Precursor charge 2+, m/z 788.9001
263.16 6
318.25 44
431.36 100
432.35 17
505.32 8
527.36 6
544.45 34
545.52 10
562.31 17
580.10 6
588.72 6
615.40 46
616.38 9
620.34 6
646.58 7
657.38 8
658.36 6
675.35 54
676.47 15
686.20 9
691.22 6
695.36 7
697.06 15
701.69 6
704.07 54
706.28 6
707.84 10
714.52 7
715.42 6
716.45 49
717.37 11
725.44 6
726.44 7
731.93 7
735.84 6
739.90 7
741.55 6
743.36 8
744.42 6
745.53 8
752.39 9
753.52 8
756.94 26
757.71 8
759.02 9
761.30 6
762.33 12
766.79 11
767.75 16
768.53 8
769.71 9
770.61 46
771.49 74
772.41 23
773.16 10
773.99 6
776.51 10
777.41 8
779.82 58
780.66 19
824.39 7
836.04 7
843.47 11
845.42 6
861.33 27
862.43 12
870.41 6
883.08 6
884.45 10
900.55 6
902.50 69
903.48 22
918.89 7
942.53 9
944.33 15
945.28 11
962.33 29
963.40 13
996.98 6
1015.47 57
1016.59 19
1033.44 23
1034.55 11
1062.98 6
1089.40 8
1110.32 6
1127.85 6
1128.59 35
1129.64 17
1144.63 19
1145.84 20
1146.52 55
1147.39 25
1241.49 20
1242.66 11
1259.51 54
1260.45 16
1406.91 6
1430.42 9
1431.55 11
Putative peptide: AVDM(ox)ELDATAILGNK
Est. probability: 0.99
Modifications: oxidation on M4 | Precursor error: +2.7 ppm | Intensity explained: 62% | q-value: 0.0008 | Source protein: Peroxiredoxin-5 (CGI_10027917, K1R7F8) | Species: Magallana gigas | Precursor neutral mass: 1575.786 Da | Residues the ladder does not order: A1-V2, D7-A8, G13-K15
Labelled peaks: y3 at 318.25; y4 at 431.36; y4 iso1 at 432.35; y5-NH3 at 527.36; y5 at 544.45; y5 iso1 at 545.52; b5 at 562.31; y6 at 615.40; y6 iso1 at 616.38; y12^2 at 646.58; b6-H2O at 657.38; b6 at 675.35; b6 iso1 at 676.47; y13^2 at 704.07; y7 at 716.45; y7 iso1 at 717.37; a7 at 762.33; precursor-H2O^2 at 779.82; b8 at 861.33; b8 iso1 at 862.43; y9-H2O at 884.45; y9 at 902.50; y9 iso1 at 903.48; b9-H2O at 944.33; b9-H2O iso1 at 945.28; b9 at 962.33; b9 iso1 at 963.40; y10 or b10-H2O at 1015.47; b10 at 1033.44; b10 iso1 at 1034.55; b11-H2O at 1128.59; b11-H2O iso1 at 1129.64; y11 at 1144.63; b11 at 1146.52; b11 iso1 at 1147.39; b12 at 1259.51; b12 iso1 at 1260.45

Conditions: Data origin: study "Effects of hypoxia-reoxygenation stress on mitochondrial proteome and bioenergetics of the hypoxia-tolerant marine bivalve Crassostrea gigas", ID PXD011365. The sample material stems from Magallana gigas. Experimental condition: material: gill mitochondria. The sample was digested using trypsin. How were the ions fragmented? By CID. Expect fragment mass errors of up to 0.5 m/z.